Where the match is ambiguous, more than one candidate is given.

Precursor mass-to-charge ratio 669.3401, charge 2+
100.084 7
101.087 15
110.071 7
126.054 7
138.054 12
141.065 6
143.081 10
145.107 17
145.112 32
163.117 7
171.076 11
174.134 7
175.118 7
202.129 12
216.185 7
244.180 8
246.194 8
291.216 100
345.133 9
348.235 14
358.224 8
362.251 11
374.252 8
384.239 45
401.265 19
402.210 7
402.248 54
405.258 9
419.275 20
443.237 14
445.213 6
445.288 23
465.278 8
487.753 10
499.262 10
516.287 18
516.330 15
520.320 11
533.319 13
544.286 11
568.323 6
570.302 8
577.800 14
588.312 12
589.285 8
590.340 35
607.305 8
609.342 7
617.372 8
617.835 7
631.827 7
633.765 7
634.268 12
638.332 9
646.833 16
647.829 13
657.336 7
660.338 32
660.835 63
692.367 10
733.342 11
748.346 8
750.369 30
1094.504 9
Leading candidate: [+144.1021]-VGTE[+57.0215]C[+57.0215]GNQK[+144.1021] (0.60)
Matched peaks:
100.084 7 n/a
101.087 15 n/a
110.071 7 n/a
126.054 7 n/a
138.054 12 n/a
141.065 6 n/a
143.081 10 n/a
145.107 17 n/a
145.112 32 n/a
163.117 7 n/a
171.076 11 n/a
174.134 7 n/a
175.118 7 n/a
202.129 12 n/a
216.185 7 a1
244.180 8 b1
246.194 8 n/a
291.216 100 y1
345.133 9 n/a
348.235 14 n/a
358.224 8 n/a
362.251 11 n/a
374.252 8 a3
384.239 45 b3-H2O
401.265 19 y2-H2O
402.210 7 n/a
402.248 54 b3
405.258 9 n/a
419.275 20 y2
443.237 14 n/a
445.213 6 n/a
445.288 23 n/a
465.278 8 n/a
487.753 10 n/a
499.262 10 n/a
516.287 18 y3-NH3
516.330 15 n/a
520.320 11 n/a
533.319 13 y3
544.286 11 n/a
568.323 6 n/a
570.302 8 b4-H2O
577.800 14 n/a
588.312 12 b4
589.285 8 n/a
590.340 35 y4
607.305 8 n/a
609.342 7 n/a
617.372 8 n/a
617.835 7 n/a
631.827 7 n/a
633.765 7 n/a
634.268 12 n/a
638.332 9 n/a
646.833 16 n/a
647.829 13 n/a
657.336 7 n/a
660.338 32 prec-H2O(2+)
660.835 63 prec-NH3(2+)
692.367 10 n/a
733.342 11 y5-NH3
748.346 8 b5
750.369 30 y5
1094.504 9 y8

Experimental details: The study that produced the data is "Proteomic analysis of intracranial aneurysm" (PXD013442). This one is from Homo sapiens. Conditions of this sample: material: brain vessel tissue; groups in itraq mix: control and three intracranial aneurysm subgroups (pooled). For digestion, trypsin was used. The spectra come from LTQ Orbitrap, and fragmentation was by HCD.